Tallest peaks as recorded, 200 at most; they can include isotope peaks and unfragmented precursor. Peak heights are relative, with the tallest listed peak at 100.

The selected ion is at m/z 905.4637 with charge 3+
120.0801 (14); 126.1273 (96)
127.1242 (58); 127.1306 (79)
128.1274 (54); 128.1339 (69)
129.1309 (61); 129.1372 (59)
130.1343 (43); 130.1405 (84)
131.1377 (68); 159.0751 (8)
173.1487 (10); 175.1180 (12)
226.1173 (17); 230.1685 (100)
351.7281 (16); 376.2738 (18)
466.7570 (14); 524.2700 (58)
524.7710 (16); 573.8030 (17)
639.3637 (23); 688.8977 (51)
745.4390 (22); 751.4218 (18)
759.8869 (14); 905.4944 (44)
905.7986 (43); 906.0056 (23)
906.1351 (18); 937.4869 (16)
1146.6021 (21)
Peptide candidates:
1) [TMT6plex]-DK[TMT6plex]DDDVPQFTSAGENFNK[TMT6plex] (0.90)
Chemical formula: C110[13C]12H187N26[15N]3O40
Mass error: -4.1 ppm
Matched intensity: 81%
Backbone bonds with an ion: 8 of 17
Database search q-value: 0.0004
Species: Rattus norvegicus
Measured neutral mass: 2713.369 Da
Stretches of unproven order: D1-K2, P7-F9, T10-A12, G13-E14, N15-N17
Labelled peaks:
- 120.08: F immonium
- 126.13: reporter
- 127.12: reporter
- 127.13: reporter
- 128.13: reporter
- 128.13: reporter
- 129.13: reporter
- 129.14: reporter
- 130.13: reporter
- 130.14: reporter
- 131.14: reporter
- 159.08: int SA
- 226.12: int PQ
- 230.17: whole tag
- 351.73: b2²⁺
- 376.27: y1
- 466.76: b4²⁺
- 524.27: b5²⁺
- 524.77: b5²⁺ M+1
- 573.80: b6²⁺
- 751.42: y4
- 759.89: b9²⁺
- 937.49: y6
- 1146.60: b6

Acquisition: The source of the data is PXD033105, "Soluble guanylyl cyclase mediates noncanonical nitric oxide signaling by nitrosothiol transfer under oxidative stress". The study covers Mus musculus and Rattus norvegicus. Protease used: trypsin. Tandem mass spectra were obtained on Q Exactive HF.